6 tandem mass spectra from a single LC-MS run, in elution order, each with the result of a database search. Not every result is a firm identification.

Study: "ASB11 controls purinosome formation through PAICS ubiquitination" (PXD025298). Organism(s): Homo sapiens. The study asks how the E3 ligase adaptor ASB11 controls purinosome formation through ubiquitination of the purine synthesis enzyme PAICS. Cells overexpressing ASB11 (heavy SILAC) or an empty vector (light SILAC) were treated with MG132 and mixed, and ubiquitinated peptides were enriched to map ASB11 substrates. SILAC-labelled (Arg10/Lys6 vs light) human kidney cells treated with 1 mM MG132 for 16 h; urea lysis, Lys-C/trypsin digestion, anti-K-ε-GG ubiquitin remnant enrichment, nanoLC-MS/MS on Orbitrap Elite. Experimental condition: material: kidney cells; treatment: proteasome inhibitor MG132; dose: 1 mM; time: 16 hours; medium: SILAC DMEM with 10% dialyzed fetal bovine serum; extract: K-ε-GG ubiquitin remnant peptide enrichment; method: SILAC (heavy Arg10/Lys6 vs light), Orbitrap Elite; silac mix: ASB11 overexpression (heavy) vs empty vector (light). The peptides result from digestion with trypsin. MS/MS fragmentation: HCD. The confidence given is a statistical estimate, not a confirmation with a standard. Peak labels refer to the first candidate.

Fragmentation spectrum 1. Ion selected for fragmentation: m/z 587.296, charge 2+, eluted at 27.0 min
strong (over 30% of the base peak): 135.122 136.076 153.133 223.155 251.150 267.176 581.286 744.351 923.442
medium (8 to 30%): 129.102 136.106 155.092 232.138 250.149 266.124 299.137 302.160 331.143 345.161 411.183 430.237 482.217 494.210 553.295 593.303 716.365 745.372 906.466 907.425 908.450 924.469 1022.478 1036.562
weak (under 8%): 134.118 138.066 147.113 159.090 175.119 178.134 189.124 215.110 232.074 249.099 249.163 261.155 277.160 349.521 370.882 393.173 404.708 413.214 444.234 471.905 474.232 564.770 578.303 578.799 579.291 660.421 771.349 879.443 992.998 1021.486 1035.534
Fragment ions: 153.133 (y1 +K(+6)), 267.176 (y2 +N), 430.237 (y3 +Y), 593.303 (y4 +Y), 923.442 (y7 +C(cam)AV), 251.150 (b2 +HL), 411.183 (b3 +C(cam)), 482.217 (b4 +A), 581.286 (b5 +V), 744.351 (b6 +Y), 907.425 (b7 +Y), 135.122 (y1-18), 136.106 (y1-17), 249.163 (y2-18), 250.149 (y2-17), 413.214 (y3-17), 393.173 (b3-18), 223.155 (a2), 553.295 (a5), 716.365 (a6), 232.074 (internal-C(cam)A), 331.143 (internal-C(cam)AV), 345.161 (internal-LC(cam)A), 444.234 (internal-LC(cam)AV), 494.210 (internal-C(cam)AVY), 136.076 (imm Y)
What it could be:
#1 HLC(cam)AVYYNK(+6): 99%
Modified residues: carbamidomethylation on C3 and a heavy SILAC label on K9 | Chemical formula: C47[13C]6H78N14O14S | Backbone bonds with an ion: 7 of 8 | Organism: Homo sapiens | Neutral mass: 1172.577 Da

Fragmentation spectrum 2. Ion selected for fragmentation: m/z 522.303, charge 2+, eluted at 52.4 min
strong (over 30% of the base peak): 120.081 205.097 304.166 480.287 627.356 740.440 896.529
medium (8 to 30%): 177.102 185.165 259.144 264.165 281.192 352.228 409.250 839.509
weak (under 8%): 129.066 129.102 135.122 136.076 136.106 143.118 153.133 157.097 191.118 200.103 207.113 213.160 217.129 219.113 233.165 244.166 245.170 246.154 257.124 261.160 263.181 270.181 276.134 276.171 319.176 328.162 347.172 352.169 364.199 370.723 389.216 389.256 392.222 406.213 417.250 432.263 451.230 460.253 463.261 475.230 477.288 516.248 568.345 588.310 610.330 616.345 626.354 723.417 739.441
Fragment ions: 153.133 (y1 +K(+6)), 281.192 (y2 +Q), 352.228 (y3 +A), 409.250 (y4 +G), 480.287 (y5 +A), 627.356 (y6 +F), 740.440 (y7 +I), 370.723 (y7(2+)), 839.509 (y8 +V), 896.529 (y9 +G), 205.097 (b2 +FG), 304.166 (b3 +V), 417.250 (b4 +I), 135.122 (y1-18), 136.106 (y1-17), 263.181 (y2-18), 264.165 (y2-17), 392.222 (y4-17), 463.261 (y5-17), 610.330 (y6-17), 723.417 (y7-17), 177.102 (a2), 276.171 (a3), 389.256 (a4), 129.066 (internal-AG), 129.102 (internal-GV-28), 157.097 (internal-GV), 185.165 (internal-VI-28), 191.118 (internal-FA-28), 200.103 (internal-AQ), 213.160 (internal-VI), 219.113 (internal-FA), 233.165 (internal-IF-28), 257.124 (internal-GAQ), 261.160 (internal-IF), 270.181 (internal-GVI), 276.134 (internal-FAG), 328.162 (internal-AGAQ), 347.172 (internal-FAGA), 389.216 (internal-IFAG), 120.081 (imm F)
What it could be:
#1 FGVIFAGAQK(+6): 99%
Modified residues: a heavy SILAC label on K10 | Chemical formula: C44[13C]6H76N12O12 | Backbone bonds with an ion: 9 of 9 | Organism: Homo sapiens | Neutral mass: 1042.591 Da

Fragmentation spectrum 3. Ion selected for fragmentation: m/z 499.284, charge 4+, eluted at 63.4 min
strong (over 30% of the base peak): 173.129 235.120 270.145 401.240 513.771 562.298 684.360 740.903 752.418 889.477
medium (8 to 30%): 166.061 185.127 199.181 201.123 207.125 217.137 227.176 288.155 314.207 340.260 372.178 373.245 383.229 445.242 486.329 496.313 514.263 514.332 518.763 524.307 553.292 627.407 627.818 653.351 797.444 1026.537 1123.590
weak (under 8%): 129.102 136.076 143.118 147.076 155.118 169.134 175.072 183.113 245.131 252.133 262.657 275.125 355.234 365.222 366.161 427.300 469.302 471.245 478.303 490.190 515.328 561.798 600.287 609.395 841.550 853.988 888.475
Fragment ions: 185.127 (y1 +R(+10)), 524.307 (y4 +PLE), 262.657 (y4(2+)), 653.351 (y5 +E), 752.418 (y6 +V), 889.477 (y7 +H), 445.242 (y7(2+)), 1026.537 (y8 +H), 513.771 (y8(2+)), 1123.590 (y9 +P), 562.298 (y9(2+)), 627.818 (y10(2+) +M), 684.360 (y11(2+) +L), 740.903 (y12(2+) +I), 797.444 (y13(2+) +I), 853.988 (y14(2+) +L), 201.123 (b2 +LS), 288.155 (b3 +S), 401.240 (b4 +L), 627.407 (b6 +II), 553.292 (y9-18(2+)), 183.113 (b2-18), 270.145 (b3-18), 383.229 (b4-18), 496.313 (b5-18), 609.395 (b6-18), 173.129 (a2), 373.245 (a4), 147.076 (internal-SS-28), 175.072 (internal-SS), 199.181 (internal-LI-28), 207.125 (internal-PH-28), 217.137 (internal-LM-28), 227.176 (internal-LI), 235.120 (internal-PH), 245.131 (internal-LM), 275.125 (internal-HH), 314.207 (internal-SLI), 340.260 (internal-LII), 366.161 (internal-MPH), 372.178 (internal-PHH), 471.245 (internal-PHHV), 600.287 (internal-PHHVE)
What it could be:
#1 LSSLIILMPHHVEPLER(+10): 99%
Modified residues: a heavy SILAC label on R17 | Chemical formula: C84[13C]6H150N20[15N]4O24S | Backbone bonds with an ion: 13 of 16 | Organism: Homo sapiens | Neutral mass: 1993.107 Da

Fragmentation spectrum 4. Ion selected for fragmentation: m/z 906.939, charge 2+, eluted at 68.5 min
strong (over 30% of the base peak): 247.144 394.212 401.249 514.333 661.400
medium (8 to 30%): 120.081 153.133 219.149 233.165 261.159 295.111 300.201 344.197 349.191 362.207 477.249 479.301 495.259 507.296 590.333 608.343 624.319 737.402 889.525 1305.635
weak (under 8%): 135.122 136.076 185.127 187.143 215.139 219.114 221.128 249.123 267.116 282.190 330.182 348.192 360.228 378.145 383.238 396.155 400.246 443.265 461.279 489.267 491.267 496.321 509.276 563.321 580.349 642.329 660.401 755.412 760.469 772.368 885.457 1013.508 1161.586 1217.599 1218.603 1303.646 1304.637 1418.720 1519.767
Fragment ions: 185.127 (y1 +R(+10)), 772.368 (y6), 885.457 (y7 +I), 1013.508 (y8 +Q), 1217.599 (y10 +GF), 1304.637 (y11 +S), 295.111 (b2 +YM), 396.155 (b3 +T), 378.145 (b3-18), 267.116 (a2), 120.081 (imm F), 136.076 (imm Y)
What it could be:
#1 YMTISGFQIEETIDR(+10): 90%
Modified residues: a heavy SILAC label on R15 | Chemical formula: C73[13C]6H123N15[15N]4O27S | Backbone bonds with an ion: 8 of 14 | Organism: Homo sapiens | Neutral mass: 1811.863 Da

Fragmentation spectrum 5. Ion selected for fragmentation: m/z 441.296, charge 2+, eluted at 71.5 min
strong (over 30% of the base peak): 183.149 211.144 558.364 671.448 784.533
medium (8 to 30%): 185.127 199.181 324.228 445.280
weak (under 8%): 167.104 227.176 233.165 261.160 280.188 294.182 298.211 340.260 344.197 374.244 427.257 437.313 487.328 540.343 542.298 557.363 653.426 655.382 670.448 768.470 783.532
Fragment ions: 185.127 (y1 +R(+10)), 445.280 (y3 +LF), 227.176 (b2 +LL), 340.260 (b3 +L), 437.313 (b4 +P), 199.181 (a2)
What it could be:
#1 LLLPLFR(+10): 45%
#2 ILLPLFR(+10): 45%
#3 PILILANK: 5%
Neutral mass: 880.577 Da

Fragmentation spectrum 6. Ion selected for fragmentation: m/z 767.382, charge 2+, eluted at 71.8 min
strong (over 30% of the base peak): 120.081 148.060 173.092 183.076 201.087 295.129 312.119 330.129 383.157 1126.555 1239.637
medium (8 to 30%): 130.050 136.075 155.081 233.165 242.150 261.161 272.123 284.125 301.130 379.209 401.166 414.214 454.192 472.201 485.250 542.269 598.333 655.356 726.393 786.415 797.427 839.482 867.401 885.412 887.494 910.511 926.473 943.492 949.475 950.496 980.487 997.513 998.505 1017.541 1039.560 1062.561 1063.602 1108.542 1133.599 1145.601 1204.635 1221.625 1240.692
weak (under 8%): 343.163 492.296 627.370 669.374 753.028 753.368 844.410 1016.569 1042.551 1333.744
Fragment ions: 148.060 (y1 +E), 295.129 (y2 +F), 786.415 (y6), 949.475 (y7 +Y), 1062.561 (y8 +I), 1133.599 (y9 +A), 1204.635 (y10 +A), 201.087 (b2 +EA), 330.129 (b3 +E), 401.166 (b4 +A), 472.201 (b5 +A), 885.412 (b8 +IYH), 1126.555 (b10 +LQ), 1239.637 (b11 +L), 130.050 (y1-18), 183.076 (b2-18), 312.119 (b3-18), 383.157 (b4-18), 454.192 (b5-18), 867.401 (b8-18), 980.487 (b9-18), 1108.542 (b10-18), 1221.625 (b11-18), 173.092 (a2), 233.165 (internal-LF-28), 242.150 (internal-LQ), 261.161 (internal-LF), 272.123 (internal-AEA), 301.130 (internal-YH), 343.163 (internal-AEAA), 379.209 (internal-HLQ), 414.214 (internal-IYH), 485.250 (internal-AIYH), 492.296 (internal-HLQL), 542.269 (internal-YHLQ), 120.081 (imm F), 136.075 (imm Y)
What it could be:
#1 EAEAAIYHLQLFE: 99%
Modified residues: none | Chemical formula: C71H104N16O22 | Backbone bonds with an ion: 10 of 12 | Organism: Homo sapiens | Neutral mass: 1532.749 Da | Peptide ends: one end was not made by the enzyme